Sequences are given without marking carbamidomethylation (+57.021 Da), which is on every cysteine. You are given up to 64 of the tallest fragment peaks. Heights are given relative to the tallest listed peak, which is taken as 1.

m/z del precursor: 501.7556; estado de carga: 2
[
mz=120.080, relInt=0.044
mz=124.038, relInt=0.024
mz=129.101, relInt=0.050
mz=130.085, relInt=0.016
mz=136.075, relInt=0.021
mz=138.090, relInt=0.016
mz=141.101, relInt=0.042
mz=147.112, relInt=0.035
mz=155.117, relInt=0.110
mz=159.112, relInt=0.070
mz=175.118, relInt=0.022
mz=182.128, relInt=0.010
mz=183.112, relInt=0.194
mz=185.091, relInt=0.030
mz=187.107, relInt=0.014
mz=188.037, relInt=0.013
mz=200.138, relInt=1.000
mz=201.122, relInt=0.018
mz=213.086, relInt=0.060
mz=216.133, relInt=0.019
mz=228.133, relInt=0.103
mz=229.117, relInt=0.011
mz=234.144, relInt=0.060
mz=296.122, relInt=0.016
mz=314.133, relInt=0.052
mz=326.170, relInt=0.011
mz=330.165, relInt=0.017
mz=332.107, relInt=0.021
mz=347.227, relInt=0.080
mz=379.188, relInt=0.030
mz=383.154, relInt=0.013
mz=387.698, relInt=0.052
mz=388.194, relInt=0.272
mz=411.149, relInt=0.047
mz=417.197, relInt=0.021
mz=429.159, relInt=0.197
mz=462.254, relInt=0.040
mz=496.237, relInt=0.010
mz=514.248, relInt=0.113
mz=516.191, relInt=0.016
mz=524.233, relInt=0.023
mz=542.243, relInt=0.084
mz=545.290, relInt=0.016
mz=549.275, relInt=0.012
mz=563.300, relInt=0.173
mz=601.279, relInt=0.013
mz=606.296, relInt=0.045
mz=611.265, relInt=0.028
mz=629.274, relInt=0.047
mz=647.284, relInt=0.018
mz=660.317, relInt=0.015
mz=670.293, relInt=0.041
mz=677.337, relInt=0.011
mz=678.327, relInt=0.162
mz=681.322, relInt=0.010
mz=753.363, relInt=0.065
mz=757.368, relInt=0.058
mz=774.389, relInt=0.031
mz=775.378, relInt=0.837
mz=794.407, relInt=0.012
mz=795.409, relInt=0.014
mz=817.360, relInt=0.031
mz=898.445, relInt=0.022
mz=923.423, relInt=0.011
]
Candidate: NLPDTDLSK
Estimated probability: 99%
Could also be: none
PTMs: none
Molecular formula: C42H71N11O17
Mass error: -6.3 ppm
Matched intensity: 79%
Backbone bonds with an ion: 7 of 8
Source protein: DUF3050 domain-containing protein (Fjoh_1289, A5FKE4)
Taxon: Flavobacterium johnsoniae
Neutral mass: 1001.497 Da
Order not fixed by the main ion series: N1-L2
Annotated peaks: 200.138 -> a2; 775.378 -> y7; 388.194 -> y7++; 429.159 -> int(PDTD); 183.112 -> int(LS-H2O); 563.300 -> y5; 678.327 -> y6; 228.133 -> b2; 542.243 -> int(PDTDL); 347.227 -> y3; 234.144 -> y2; 213.086 -> int(PD); 757.368 -> y7-H2O; 314.133 -> int(PDT); 129.101 -> y1-H2O; 629.274 -> int(PDTDLS); 462.254 -> y4; 147.112 -> y1; 185.091 -> int(PD-CO); 379.188 -> y7-H2O++; 524.233 -> b5-NH3; 332.107 -> int(DTD); 417.197 -> int(TDLS); 216.133 -> y2-H2O; 201.122 -> int(LS); 330.165 -> int(TDL); 545.290 -> y5-H2O; 296.122 -> int(PDT-H2O); 130.085 -> y1-NH3; 660.317 -> y6-H2O; 229.117 -> int(DL); 326.170 -> int(LPD)

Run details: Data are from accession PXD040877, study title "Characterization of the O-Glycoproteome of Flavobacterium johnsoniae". The sample originates from Flavobacterium johnsoniae UW101. Peptides were generated by digestion with trypsin. These spectra were measured on Orbitrap Fusion Lumos.